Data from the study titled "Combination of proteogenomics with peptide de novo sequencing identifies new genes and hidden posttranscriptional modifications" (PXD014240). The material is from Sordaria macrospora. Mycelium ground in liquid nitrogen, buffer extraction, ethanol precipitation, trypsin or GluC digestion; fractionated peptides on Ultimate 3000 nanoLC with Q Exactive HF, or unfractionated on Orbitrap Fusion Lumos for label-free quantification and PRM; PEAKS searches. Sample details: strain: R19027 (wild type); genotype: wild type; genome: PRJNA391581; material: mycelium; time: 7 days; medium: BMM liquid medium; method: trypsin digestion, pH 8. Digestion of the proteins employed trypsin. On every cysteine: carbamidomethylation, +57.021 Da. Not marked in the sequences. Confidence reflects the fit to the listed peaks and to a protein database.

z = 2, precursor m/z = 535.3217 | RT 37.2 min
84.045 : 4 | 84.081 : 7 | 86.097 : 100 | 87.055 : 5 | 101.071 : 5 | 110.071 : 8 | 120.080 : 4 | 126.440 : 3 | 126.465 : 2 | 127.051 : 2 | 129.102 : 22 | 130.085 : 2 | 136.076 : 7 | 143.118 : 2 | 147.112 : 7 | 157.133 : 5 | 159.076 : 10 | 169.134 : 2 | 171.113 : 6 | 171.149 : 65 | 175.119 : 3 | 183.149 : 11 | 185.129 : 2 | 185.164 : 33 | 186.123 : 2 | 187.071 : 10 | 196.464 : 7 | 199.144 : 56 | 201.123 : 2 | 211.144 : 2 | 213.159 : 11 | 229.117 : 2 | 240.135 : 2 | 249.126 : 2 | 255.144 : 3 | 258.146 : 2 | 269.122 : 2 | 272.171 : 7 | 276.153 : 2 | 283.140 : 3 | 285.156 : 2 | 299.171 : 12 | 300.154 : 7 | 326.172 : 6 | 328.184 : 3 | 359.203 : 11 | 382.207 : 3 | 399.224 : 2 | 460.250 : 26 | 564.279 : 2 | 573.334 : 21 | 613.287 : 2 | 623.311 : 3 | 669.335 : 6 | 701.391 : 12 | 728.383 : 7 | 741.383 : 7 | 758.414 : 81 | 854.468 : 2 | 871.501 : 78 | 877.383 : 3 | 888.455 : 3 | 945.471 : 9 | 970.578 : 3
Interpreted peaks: {"84.045": "immonium Q-NH3", "86.097": "immonium L/I", "101.071": "immonium Q", "143.118": "int(IG-CO)", "171.113": "int(IG)", "171.149": "a2", "175.119": "y1", "199.144": "b2", "255.144": "y2-NH3", "272.171": "y2", "299.171": "int(IGQ)", "359.203": "y3", "460.250": "y4", "573.334": "y5", "701.391": "y6", "741.383": "y7-NH3", "758.414": "y7", "854.468": "y8-NH3", "871.501": "y8"}
Candidate: VVIGQLTSPR (0.99)
Molecular formula: C47H84N14O14 | Error: -0.3 ppm | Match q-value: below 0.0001 | Organism: Sordaria macrospora | Neutral mass: 1068.629 Da | Order taken from the database: none
Likely co-fragmented peptide: VIDALGNPIDGKGPINCKEK, charge 4, m/z 535.29; its peaks: y1 147.112, b2 213.159, y2 276.153, b3 328.184, b4 399.224, y4 564.279, y7 888.455